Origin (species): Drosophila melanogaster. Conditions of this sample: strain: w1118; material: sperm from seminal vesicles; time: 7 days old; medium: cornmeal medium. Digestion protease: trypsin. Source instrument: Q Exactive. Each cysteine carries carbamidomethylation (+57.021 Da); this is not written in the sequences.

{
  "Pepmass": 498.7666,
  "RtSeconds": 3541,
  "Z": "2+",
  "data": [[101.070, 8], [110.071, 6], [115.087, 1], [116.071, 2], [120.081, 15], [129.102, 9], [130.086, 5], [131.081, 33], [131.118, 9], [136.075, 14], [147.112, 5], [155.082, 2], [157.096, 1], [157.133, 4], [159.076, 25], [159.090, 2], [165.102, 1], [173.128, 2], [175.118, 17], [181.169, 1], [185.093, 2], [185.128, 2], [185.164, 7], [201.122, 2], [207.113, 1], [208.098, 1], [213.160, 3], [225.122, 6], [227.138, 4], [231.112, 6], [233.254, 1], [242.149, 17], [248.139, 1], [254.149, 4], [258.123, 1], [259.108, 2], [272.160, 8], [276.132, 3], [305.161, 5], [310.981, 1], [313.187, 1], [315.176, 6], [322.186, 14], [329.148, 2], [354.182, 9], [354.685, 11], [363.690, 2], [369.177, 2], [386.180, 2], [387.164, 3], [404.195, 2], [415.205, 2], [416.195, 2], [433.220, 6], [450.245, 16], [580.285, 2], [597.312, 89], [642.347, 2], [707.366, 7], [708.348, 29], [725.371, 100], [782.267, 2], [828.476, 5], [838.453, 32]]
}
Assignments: 175.118 y1 | 322.186 y2 | 450.245 y3 | 597.312 y4 | 725.371 y5 | 838.453 y6 | 159.076 b2 | 272.160 b3 | 305.161 y2-NH3 | 433.220 y3-NH3 | 580.285 y4-NH3 | 708.348 y5-NH3 | 254.149 b3-H2O | 131.081 a2 | 157.133 internal-AI-CO | 185.128 internal-AI | 242.149 internal-IQ | 248.139 internal-QF-CO | 276.132 internal-QF | 313.187 internal-AIQ | 404.195 internal-QFQ | 101.070 Q immonium | 120.081 F immonium
Suggested sequence: SAIQFQFR (almost certain, 99%)
Intensity explained: 74%
Cleavages seen: 6 of 7